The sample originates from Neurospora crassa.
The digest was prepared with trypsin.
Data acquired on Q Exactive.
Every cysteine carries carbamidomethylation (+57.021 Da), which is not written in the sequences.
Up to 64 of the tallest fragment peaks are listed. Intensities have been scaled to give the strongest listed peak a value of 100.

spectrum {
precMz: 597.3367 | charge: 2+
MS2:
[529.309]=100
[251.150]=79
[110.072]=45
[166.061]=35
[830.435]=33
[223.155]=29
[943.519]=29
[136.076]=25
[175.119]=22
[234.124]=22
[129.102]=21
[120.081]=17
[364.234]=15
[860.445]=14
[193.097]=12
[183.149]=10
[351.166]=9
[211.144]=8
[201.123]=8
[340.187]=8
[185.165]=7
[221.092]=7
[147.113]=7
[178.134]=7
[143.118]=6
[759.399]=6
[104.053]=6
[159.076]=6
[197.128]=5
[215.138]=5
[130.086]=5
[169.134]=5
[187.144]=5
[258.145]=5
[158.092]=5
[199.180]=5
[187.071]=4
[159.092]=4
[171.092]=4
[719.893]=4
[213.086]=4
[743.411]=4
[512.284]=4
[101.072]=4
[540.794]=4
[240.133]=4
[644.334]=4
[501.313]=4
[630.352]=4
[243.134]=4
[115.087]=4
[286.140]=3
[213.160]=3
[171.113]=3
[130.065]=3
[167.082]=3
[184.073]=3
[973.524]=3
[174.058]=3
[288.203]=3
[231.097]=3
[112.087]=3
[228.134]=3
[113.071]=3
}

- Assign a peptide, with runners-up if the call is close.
  IHISVDPLSGR
Match probability: 99%

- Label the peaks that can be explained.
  {"110.072": "Imm-H", "112.087": "Imm-R-NH3", "158.092": "y1-NH3", "175.119": "y1", "183.149": "int. PL-CO", "201.123": "int. IS", "211.144": "int. PL", "213.086": "int. DP", "223.155": "a2", "240.133": "int. LSG-H2O", "251.150": "b2", "258.145": "int. LSG", "364.234": "b3", "512.284": "y5-NH3", "529.309": "y5", "540.794": "y10 2+", "644.334": "y6", "743.411": "y7", "830.435": "y8", "943.519": "y9"}